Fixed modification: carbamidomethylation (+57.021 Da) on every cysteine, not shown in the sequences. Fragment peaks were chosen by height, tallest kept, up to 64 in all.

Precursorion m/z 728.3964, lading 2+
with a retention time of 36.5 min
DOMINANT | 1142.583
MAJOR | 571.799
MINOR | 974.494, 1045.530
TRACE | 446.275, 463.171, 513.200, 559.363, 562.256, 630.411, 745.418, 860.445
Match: ISIPANDDAIASIR 99%
Mods: none
Formula: C62H106N18O22
Theoretical neutral mass: 1454.7729 Da
Bond coverage: 7 of 13
From protein: Small ribosomal subunit protein uS2c (rps2, P56797)
Residues: 202-215
Precursor neutral mass: 1454.778 Da
Specificity: one end was not made by the enzyme
Residues whose order the peaks leave open: I1-I3, D8-A9, A11-R14
Peak assignments: y11 = 1142.583, y11 2+ = 571.799, y9 = 974.494, y10 = 1045.530, y7 = 745.418, y8 = 860.445, y4 = 446.275, y5 = 559.363, int(PANDD) = 513.200

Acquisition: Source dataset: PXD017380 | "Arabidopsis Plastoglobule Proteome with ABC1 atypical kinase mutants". The specimen is from Arabidopsis thaliana. Thylakoids pelleted from leaf homogenate; plastoglobules released by sonication and floated on sucrose, lyophilized; SDS-PAGE, lanes cut into 7 or 9 slices, in-gel trypsin digestion; label-free nano-LC-MS/MS on Q Exactive. The sample: strain: Col-0; time: 2.5 weeks growth; medium: soil, 16 hour photoperiod. The protease here was trypsin. Tandem mass spectra were obtained on Q Exactive.